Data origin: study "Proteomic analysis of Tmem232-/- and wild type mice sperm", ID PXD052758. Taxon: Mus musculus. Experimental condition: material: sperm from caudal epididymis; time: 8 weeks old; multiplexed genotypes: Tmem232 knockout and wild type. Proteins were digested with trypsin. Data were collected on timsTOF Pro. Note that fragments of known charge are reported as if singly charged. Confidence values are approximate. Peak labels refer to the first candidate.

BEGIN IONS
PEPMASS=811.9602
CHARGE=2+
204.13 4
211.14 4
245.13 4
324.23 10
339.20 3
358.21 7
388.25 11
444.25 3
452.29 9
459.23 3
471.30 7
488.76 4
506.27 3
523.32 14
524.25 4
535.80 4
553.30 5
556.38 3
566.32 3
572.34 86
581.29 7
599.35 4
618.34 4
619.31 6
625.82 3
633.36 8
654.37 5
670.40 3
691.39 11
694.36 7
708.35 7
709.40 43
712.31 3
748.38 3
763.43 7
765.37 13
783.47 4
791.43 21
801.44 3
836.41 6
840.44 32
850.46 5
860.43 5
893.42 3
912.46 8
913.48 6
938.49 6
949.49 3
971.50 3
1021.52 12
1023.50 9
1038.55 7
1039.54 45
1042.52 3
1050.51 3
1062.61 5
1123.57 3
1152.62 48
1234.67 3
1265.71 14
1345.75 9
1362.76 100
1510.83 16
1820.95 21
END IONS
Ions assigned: [(1362.76, "y13"), (572.34, "y6"), (1152.62, "y11"), (1039.54, "y10"), (709.40, "y7"), (840.44, "y8"), (523.32, "int. PLIQA"), (1265.71, "y12"), (1021.52, "y10-H2O"), (388.25, "y4"), (691.39, "y7-H2O"), (324.23, "int. PLI"), (1345.75, "y13-NH3"), (452.29, "int. PLIQ"), (633.36, "y12++"), (471.30, "b4"), (358.21, "b3"), (654.37, "int. PLIQAM"), (618.34, "b11++"), (783.47, "b7"), (211.14, "int. PL"), (245.13, "int. FP"), (204.13, "y2")]
Ranked matches:
#1 LFPLIQAMHPSLAGK (99%)
Modifications: none; Molecular formula: C76H123N19O18S; Calculated mass: 1621.9014 Da; Precursor mass error: +2.7 ppm; Bond coverage: 9 of 14; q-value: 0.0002; Neutral mass: 1621.906 Da; Order not shown by the fragments: L1-F2, Q6-A7, P10-S11, L12-A13, G14-K15